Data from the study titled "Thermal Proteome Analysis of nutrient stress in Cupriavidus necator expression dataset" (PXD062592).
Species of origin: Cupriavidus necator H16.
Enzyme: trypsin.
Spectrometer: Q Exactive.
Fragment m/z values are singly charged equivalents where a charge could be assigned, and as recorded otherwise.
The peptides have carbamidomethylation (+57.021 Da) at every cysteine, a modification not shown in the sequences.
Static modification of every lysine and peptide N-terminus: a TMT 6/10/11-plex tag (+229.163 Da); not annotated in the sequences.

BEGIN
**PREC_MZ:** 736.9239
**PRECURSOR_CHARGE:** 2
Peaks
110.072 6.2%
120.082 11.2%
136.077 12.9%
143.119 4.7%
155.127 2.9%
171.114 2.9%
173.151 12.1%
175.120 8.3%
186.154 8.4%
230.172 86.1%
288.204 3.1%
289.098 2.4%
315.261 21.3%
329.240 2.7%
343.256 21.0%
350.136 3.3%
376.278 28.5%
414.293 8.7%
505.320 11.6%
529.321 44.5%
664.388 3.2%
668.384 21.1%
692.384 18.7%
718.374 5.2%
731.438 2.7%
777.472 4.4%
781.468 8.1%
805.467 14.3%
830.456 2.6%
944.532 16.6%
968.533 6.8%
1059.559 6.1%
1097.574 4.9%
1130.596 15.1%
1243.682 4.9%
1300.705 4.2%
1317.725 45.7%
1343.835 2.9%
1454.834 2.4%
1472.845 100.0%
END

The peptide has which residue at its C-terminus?
K = lysine.

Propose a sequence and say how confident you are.
IADYIYEK (prob. 0.99)

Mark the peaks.
ion	m/z
precursor	1472.845
whole tag	230.172
b3	529.321
y1	376.278
a1	315.261
y3	668.384
b1	343.256
b4	692.384
y5	944.532
y7	1130.596
b5	805.467
imm. Y	136.077
y2	505.320
b2	414.293
y4	781.468
b6	968.533
y6	1059.559
b7	1097.574
a5	777.472
int. ADY	350.136
a4	664.388

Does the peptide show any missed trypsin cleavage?
No missed sites.

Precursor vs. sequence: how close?
Calculated m/z: 736.9237; error: +0.3 ppm.

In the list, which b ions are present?
b1, b2, b3, b4, b5, b6 and b7.